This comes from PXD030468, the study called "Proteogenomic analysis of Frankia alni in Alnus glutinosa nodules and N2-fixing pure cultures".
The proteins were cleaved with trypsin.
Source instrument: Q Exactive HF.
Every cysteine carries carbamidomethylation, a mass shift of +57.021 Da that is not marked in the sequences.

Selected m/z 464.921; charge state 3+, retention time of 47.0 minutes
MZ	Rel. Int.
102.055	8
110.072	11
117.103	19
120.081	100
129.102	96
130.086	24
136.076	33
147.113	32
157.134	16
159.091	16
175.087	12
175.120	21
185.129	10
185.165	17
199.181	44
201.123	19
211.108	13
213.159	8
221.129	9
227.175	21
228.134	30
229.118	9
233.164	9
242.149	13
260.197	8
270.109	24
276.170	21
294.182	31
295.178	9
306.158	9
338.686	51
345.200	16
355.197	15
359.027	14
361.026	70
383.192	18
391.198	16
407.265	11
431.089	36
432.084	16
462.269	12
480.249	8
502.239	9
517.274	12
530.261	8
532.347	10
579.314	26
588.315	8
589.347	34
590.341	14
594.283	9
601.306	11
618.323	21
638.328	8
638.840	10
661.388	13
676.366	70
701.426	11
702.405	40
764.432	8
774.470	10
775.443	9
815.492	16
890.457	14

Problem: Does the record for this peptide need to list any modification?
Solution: The answer is no.

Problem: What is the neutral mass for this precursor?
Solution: Evaluating 3 × (m/z − 1.00728) gives 1391.741 Da.

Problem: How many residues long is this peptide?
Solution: 12 residues.

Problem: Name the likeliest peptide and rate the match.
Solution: VQFKDVPGDIFK (prob. 99%)

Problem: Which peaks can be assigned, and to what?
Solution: 147.113 (y1), 294.182 (y2), 407.265 (y3), 579.314 (y5), 676.366 (y6), 338.686 (y6 2+), 890.457 (y8), 228.134 (b2), 618.323 (b5), 129.102 (y1-H2O), 130.086 (y1-NH3), 276.170 (y2-H2O), 211.108 (b2-NH3), 270.109 (internal PGD), 383.192 (internal PGDI), 391.198 (internal FKD), 530.261 (internal PGDIF), 120.081 (immonium F)

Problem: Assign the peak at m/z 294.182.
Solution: The peak at m/z 294.182 is y2: the last 2 residues (FK), charge 1+.

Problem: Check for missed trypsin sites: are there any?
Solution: 1 (after K4).